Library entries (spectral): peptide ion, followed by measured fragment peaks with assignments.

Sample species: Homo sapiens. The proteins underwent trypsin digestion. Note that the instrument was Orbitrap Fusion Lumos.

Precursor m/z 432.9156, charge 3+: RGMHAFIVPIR
120.080 | 58 [F immonium]
129.102 | 25
130.086 | 9
131.117 | 17
136.075 | 26
147.112 | 19
159.112 | 34
175.119 | 41 [y1]
181.096 | 8
185.164 | 12
187.107 | 19
187.144 | 16
191.117 | 9
197.128 | 13 [internal-VP]
199.107 | 12
225.123 | 10
226.119 | 8
227.620 | 41
233.164 | 12 [internal-FI-CO]
241.618 | 100 [b4(2+)]
242.149 | 12
260.197 | 18
261.157 | 17 [internal-FI]
277.136 | 63 [b5(2+)]
294.181 | 12
317.175 | 13 [a3]
336.673 | 27
345.170 | 37 [b3]
350.670 | 35 [b6(2+)]
366.676 | 10
368.229 | 31 [y3-NH3]
385.256 | 91 [y3]
393.217 | 10
402.245 | 9
407.212 | 8 [b7(2+)]
436.197 | 11
440.285 | 11
451.265 | 9
454.233 | 16 [a4]
458.296 | 67
482.228 | 63 [b4]
484.323 | 70 [y4]
525.270 | 12 [a5]
548.326 | 18
549.316 | 15
553.265 | 44 [b5]
579.325 | 15
597.407 | 73 [y5]
606.335 | 37
622.296 | 80
649.373 | 14
650.359 | 12
654.331 | 10
672.340 | 13 [a6]
678.380 | 41
700.332 | 29 [b6]
719.417 | 14
733.331 | 16
744.474 | 50 [y6]
750.368 | 9
751.385 | 18
765.411 | 94
813.417 | 9 [b7]
815.512 | 17 [y7]
Est. probability: 99%

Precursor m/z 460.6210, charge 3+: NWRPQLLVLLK
120.080 | 25
129.102 | 36 [y1-H2O]
130.065 | 33
130.086 | 37 [y1-NH3]
132.080 | 10
136.076 | 12
147.112 | 61 [y1]
159.091 | 49 [W immonium]
170.060 | 65
175.118 | 10
178.215 | 16
183.149 | 14
185.164 | 11
199.085 | 10
199.180 | 8
201.123 | 12
213.159 | 19
222.082 | 8
225.065 | 15
226.119 | 9
260.197 | 49 [y2]
273.134 | 27 [a2]
282.180 | 9
324.650 | 9
326.242 | 13 [internal-LLV]
344.102 | 18
354.226 | 8
361.195 | 11
367.223 | 23
373.280 | 27 [y3]
381.165 | 14
409.215 | 9
419.084 | 11
437.739 | 13
446.247 | 9 [b7-NH3(2+)]
449.271 | 35
454.943 | 9 [precursor-NH3(3+)]
462.322 | 8 [y8(2+)]
472.348 | 58 [y4]
487.269 | 13
522.300 | 22
540.368 | 53 [y9(2+)]
553.363 | 11
585.433 | 34 [y5]
606.282 | 9
608.875 | 18
623.308 | 17
633.413 | 24 [y10(2+)]
635.384 | 17
636.390 | 22
638.399 | 20
665.319 | 10 [b5-NH3]
682.339 | 14 [b5]
698.517 | 18 [y6]
719.362 | 13
732.439 | 31
733.440 | 100
778.404 | 11 [b6-NH3]
795.429 | 10 [b6]
820.541 | 10
1006.630 | 15
1007.609 | 10
1057.943 | 10
1119.691 | 14
Est. probability: 99%

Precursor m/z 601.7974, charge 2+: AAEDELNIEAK
115.085 | 92 [a2]
120.079 | 16
129.101 | 44 [y1-H2O]
136.074 | 23
138.175 | 12
140.426 | 12
143.080 | 66 [b2]
147.111 | 29 [y1]
158.447 | 14
159.090 | 12
162.889 | 11
167.056 | 15
173.091 | 23
175.117 | 32
178.214 | 55
183.113 | 13
193.971 | 13
197.140 | 14
218.149 | 33 [y2]
227.065 | 18 [internal-ED-H2O]
228.132 | 34 [internal-LN]
235.049 | 13
245.073 | 20 [internal-ED]
290.149 | 18
329.182 | 19 [y3-H2O]
347.190 | 28 [y3]
460.270 | 20 [y4]
469.188 | 21
473.728 | 17
531.402 | 17
574.315 | 49 [y5]
687.397 | 62 [y6]
717.141 | 15
816.432 | 44 [y7]
843.458 | 20
931.458 | 100 [y8]
1060.496 | 66 [y9]
1101.809 | 17
Est. probability: 99%